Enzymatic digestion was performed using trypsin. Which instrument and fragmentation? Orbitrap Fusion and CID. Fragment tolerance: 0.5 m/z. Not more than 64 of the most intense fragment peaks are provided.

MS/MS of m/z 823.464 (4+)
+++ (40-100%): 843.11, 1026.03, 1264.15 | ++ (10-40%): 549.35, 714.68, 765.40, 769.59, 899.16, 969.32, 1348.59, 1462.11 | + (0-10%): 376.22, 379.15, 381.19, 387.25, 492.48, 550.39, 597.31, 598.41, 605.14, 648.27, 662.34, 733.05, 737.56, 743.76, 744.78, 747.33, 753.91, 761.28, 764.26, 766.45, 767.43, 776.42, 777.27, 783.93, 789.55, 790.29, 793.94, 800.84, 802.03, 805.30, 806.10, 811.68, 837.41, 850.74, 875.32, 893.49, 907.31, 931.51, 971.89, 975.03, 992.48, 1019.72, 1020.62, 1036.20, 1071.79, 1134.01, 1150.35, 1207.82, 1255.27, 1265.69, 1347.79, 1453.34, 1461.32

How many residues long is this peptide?
The peptide has 27 residues.

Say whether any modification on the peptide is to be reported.
Yes, it is modified: a TMT 6/10/11-plex tag on the N-terminus, a TMT 6/10/11-plex tag on K1 and acetylation on K25.

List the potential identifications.
(+229.16)-K(+229.16)PADIPQGSLAYLEQASANIPAPLK(+42.01)PT
Assignment confidence: firm

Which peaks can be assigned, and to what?
y3 (387.25), b5^2 (492.48), y5 (597.31), y5 M+1 (598.41), b3-H2O (737.56), y7-H2O (747.33), y7 (765.40), y7 M+1 (766.45), b13^2 (907.31), b25^3 (1026.03), b18^2 (1150.35), b20^2 (1264.15), b8 (1265.69), b22^2 (1347.79)

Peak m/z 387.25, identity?
m/z: 387.25 | Ion: y3 | Description: the last 3 residues (KPT), charge 1+

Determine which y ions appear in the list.
y3, y5 and y7.